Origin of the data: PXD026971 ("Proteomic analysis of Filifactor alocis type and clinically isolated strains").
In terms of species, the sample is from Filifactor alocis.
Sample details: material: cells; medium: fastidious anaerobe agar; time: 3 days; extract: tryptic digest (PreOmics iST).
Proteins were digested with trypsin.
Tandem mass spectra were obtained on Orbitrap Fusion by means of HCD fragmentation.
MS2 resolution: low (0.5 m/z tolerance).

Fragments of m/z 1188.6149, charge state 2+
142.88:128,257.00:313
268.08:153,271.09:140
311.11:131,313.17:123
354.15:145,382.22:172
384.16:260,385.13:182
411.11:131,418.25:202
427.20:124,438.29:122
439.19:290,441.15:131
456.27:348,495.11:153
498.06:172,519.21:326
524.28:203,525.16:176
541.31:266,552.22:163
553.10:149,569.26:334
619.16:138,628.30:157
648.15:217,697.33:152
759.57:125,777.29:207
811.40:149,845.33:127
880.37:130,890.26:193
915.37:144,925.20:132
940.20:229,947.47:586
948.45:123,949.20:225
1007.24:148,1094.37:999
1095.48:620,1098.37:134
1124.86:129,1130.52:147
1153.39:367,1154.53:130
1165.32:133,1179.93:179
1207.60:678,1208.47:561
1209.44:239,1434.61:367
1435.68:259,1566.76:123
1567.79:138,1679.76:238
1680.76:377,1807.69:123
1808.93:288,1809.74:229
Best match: GAAGQAIQNMNIIFGLEETTGLK, 99%
Modified residues: none; Molecular formula: C103H170N28O34S; Mass error: -0.1 ppm; Bonds covered: 15 of 22; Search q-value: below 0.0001; Source protein: N-acetyl-gamma-glutamyl-phosphate reductase (argC, D6GTX7); Location: 321-343; Observed mass: 2375.215 Da
Peak labels: y10 (1094.37), y11 (1207.60), y10 isotope (1095.48), y9 (947.47), y11 isotope (1208.47), y13 (1434.61), b6 (456.27), b7 (569.26), y5 (519.21), b4 (257.00), b6-17 (439.19), a7 (541.31), y13 isotope (1435.68), y15 (1679.76), y6 (648.15), y7 (777.29), y4 (418.25), y8 (890.26), b7-17 (552.22), b8 (697.33), b9 (811.40), b10-17 (925.20), y21^2+ (1124.86), y9 isotope (948.45), y16 (1807.69), b6-18 (438.29)